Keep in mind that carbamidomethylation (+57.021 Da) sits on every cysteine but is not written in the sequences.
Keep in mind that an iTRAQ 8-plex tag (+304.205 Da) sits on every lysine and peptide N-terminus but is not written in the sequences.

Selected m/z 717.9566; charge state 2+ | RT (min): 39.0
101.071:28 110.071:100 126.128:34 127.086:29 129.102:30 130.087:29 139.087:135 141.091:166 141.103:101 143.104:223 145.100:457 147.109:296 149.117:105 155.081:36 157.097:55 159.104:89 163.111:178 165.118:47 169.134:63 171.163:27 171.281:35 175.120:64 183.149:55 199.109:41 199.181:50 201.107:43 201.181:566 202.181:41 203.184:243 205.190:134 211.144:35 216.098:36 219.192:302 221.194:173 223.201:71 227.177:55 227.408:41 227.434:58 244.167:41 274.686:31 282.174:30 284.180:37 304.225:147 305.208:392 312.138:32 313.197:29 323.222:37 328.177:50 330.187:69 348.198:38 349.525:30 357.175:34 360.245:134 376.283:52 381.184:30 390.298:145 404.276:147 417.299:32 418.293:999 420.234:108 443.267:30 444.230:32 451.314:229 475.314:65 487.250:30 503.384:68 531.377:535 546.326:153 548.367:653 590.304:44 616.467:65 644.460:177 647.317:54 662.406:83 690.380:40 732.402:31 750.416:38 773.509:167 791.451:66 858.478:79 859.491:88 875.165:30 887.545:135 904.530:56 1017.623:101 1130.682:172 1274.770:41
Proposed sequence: LLLENPK, 65% / ILIENPK, 35%
Precursor neutral mass: 1433.899 Da
Ions assigned (top candidate):
y1: 451.314
y2: 548.367
y3: 662.406
y4: 791.451
y5: 904.530
y6: 1017.623
b1: 418.293
b2: 531.377
b3: 644.460
b4: 773.509
b5: 887.545
a1: 390.298
a2: 503.384
a3: 616.467
internal LEN: 357.175
intact tag: 305.208

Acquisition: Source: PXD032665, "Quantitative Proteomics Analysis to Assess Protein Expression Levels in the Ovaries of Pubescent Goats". Sampled organism(s): Capra hircus. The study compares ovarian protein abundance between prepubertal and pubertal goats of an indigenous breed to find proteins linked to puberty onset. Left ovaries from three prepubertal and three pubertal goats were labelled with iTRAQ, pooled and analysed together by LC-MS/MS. The sample: strain: Anhui white goat; material: ovary; itraq mix: prepubertal and pubertal ovaries. Proteins were digested with trypsin. Source instrument: Q Exactive HF.